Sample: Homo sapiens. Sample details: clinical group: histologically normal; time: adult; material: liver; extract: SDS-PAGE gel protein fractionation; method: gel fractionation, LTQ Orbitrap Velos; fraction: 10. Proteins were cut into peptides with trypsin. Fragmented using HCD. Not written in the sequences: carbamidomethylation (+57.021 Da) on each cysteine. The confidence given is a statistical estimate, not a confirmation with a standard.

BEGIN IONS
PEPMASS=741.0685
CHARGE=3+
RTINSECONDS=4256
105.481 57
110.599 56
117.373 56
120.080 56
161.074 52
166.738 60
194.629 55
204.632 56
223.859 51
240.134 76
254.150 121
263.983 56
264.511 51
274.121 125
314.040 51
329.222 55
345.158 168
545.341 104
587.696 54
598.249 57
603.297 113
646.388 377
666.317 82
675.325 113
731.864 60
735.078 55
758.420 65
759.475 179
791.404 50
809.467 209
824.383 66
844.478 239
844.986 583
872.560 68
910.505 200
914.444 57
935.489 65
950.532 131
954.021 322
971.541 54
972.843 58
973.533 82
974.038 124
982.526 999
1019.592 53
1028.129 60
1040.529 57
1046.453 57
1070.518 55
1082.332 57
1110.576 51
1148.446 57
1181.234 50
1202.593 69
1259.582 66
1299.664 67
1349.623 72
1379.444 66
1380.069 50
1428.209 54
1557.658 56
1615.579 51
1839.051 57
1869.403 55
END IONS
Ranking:
#1 GSIGSSDIRETVM[Oxidation]IITGTLVR	0.90
Modified residues: oxidation on M13; Chemical formula: C93H165N27O33S; Bonds covered: 9 of 20; Measured neutral mass: 2220.184 Da; Order not fixed by the main ion series: G1-I3, S6-D7, I8-V12, G17-R21
Peak labels: b3-H2O (240.134), y5 (545.341), y6 (646.388), b13-H2O^2 (666.317), b13^2 (675.325), b14^2 (731.864), y7 (759.475), y14^2 (809.467), y8 (872.560), y16^2 (910.505), y18-CH4SO^2 (950.532), y17^2 (954.021), y18-H2O^2 (973.533), y18-H2O^2 13C (974.038), y18^2 (982.526), y9 (1019.592), b12 (1202.593), b13 (1349.623)